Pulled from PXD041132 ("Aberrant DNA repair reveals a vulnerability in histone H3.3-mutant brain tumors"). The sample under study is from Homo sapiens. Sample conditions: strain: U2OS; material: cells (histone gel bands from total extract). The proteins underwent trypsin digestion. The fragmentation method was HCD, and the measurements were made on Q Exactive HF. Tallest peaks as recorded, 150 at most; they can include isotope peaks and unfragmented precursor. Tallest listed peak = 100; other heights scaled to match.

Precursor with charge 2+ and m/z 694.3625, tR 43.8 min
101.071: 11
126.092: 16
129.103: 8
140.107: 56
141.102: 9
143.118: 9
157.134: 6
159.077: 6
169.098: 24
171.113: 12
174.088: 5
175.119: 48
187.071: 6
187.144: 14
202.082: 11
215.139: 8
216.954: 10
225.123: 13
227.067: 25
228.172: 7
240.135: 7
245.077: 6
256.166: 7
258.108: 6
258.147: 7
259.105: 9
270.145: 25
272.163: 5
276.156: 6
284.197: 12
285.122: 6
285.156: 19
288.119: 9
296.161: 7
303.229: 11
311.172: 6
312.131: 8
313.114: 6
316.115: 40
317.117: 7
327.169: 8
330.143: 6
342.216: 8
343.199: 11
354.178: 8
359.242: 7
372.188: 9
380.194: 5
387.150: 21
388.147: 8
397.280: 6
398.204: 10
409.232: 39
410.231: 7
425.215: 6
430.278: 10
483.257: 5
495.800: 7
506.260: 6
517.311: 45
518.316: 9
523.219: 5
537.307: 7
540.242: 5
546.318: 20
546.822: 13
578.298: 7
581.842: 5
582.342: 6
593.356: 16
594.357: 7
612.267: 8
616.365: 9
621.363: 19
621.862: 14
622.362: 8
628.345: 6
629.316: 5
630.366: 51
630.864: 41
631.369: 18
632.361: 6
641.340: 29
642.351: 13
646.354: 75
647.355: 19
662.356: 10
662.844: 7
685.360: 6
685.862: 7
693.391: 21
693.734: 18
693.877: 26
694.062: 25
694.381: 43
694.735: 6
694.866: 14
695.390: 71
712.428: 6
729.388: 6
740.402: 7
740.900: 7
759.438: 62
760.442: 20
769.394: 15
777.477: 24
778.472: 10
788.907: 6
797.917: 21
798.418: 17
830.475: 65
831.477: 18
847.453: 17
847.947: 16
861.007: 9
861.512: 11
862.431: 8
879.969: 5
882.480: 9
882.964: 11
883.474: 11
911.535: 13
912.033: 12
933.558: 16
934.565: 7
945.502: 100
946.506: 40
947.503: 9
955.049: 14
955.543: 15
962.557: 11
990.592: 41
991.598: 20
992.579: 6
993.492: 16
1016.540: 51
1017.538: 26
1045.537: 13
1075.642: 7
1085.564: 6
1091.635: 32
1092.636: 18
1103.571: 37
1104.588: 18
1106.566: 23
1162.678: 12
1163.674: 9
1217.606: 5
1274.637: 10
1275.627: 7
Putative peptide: LGNSADALESAK(prop)R
ID confidence: very likely
Modifications: propionylation on K12
Error: +0.1 ppm
Identified fragments: y8 = 945.502, y5 = 646.354, y7 = 830.475, y6 = 759.438, y9 = 1016.540, y1 = 175.119, y4 = 517.311, y8 isotope = 946.506, y10 = 1103.571, y9 isotope = 1017.538, y6 isotope = 760.442, y5 isotope = 647.355, b3 = 285.156, y7 isotope = 831.477, b2 = 171.113, SAK(prop) internal = 343.199, y3 = 430.278, y12 = 1274.637, ESA internal = 288.119, b4 = 372.188, GNS internal = 259.105, y4 isotope = 518.316, a2 = 143.118, y8 2nd isotope = 947.503, b4-H2O = 354.178, NSAD internal = 388.147, b7-NH3 = 612.267, y2-NH3 = 342.216, p-H2O++ isotope = 685.862, y2 = 359.242, p-H2O++ = 685.360, GNSA internal = 330.143, b5-H2O = 425.215, ADA internal = 258.108, y5-H2O = 628.345, y10-H2O = 1085.564, y11 = 1217.606, b6-H2O = 540.242